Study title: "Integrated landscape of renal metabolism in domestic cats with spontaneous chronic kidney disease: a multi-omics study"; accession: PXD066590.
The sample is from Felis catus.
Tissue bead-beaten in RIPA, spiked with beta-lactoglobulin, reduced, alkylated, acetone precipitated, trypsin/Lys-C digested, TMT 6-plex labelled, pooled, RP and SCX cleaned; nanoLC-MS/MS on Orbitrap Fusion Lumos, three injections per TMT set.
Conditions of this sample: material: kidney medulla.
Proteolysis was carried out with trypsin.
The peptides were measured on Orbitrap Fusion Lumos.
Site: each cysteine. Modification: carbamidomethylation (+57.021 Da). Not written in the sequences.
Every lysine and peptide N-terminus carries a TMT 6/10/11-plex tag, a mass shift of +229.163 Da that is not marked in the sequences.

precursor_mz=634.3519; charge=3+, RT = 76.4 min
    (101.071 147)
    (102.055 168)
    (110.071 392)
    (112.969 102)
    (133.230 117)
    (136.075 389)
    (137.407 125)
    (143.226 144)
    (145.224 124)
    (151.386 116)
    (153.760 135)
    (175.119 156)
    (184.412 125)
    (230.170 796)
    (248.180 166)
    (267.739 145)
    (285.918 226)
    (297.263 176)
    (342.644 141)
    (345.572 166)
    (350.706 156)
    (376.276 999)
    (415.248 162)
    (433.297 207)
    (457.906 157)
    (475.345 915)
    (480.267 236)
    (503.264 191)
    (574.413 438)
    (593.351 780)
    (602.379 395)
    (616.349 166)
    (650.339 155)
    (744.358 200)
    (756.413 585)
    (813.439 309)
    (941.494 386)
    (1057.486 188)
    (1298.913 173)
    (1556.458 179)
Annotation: y(1) +K 376.276 | y(2) +V 475.345 | y(3) +V 574.413 | b(2) +SY 480.267 | b(3) +L 593.351 | b(4) +Y 756.413 | b(5) +G 813.439 | b(6) +Q 941.494 | imm. Q 101.071 | imm. E 102.055 | imm. Y 136.075 | intact tag 230.170
Matches:
1. SYLYGQEEQVVK | secure, 99%
Molecular formula: C81[13C]8H139N17[15N]2O26 | Theoretical neutral mass: 1900.0348 Da | Share of listed intensity explained: 56% | Organism: Felis catus